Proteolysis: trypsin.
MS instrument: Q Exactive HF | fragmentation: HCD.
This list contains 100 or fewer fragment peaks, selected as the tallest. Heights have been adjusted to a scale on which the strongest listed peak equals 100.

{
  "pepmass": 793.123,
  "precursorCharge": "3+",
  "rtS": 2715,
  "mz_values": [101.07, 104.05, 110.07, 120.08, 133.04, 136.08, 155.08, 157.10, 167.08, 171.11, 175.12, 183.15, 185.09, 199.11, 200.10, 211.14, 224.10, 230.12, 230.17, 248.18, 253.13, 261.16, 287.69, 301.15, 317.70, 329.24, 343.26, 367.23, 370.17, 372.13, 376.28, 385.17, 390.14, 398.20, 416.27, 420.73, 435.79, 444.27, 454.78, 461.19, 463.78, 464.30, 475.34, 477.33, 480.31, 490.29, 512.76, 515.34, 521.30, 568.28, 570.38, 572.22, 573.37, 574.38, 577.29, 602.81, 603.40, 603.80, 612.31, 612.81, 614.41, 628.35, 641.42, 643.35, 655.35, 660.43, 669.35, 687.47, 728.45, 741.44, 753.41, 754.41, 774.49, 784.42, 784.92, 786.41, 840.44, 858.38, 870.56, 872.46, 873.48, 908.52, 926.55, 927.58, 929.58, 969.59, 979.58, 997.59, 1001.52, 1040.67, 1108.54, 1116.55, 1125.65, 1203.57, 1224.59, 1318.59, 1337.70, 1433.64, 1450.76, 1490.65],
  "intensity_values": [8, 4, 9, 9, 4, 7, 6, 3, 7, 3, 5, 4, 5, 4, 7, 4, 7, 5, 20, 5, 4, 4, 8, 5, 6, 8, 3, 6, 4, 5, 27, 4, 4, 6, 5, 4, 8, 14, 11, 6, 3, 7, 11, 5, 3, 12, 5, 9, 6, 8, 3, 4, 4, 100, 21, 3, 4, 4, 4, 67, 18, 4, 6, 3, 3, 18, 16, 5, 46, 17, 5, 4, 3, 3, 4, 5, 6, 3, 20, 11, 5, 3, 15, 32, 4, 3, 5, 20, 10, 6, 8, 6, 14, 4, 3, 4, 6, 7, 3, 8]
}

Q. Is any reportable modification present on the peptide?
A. Yes, a TMT 6/10/11-plex tag on the N-terminus and a TMT 6/10/11-plex tag on K19.

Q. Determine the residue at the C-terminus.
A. Lysine [K].

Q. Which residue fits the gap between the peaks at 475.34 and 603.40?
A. The gap is 128.06, which matches glutamine (Q), residue mass 128.06.

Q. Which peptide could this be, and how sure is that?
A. [+229.1629]-LTHGDSPSEALIGPLGQVK[+229.1629]
P(correct): 0.98
Lower-ranked matches: none close

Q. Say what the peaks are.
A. 612.81 [b_10^2]; 927.58 [y_7]; 376.28 [y_1]; 577.29 [b_9^2]; 870.56 [y_6]; 230.17 [tag ion]; 660.43 [y_4]; 669.35 [b_11^2]; 475.34 [y_2]; 110.07 [immonium H]; 568.28 [b_9-H2O^2]; 435.79 [y_6^2]; 101.07 [immonium Q]; 464.30 [y_7^2]; 1040.67 [y_8]; 840.44 [b_6]; 1337.70 [b_11]; 753.41 [b_5]; 512.76 [b_8^2]; 603.40 [y_3]; 603.80 [b_10-H2O^2]; 754.41 [b_13^2]; 420.73 [b_6^2]; 385.17 [int PSEA]; 343.26 [b_1]; 1450.76 [b_12]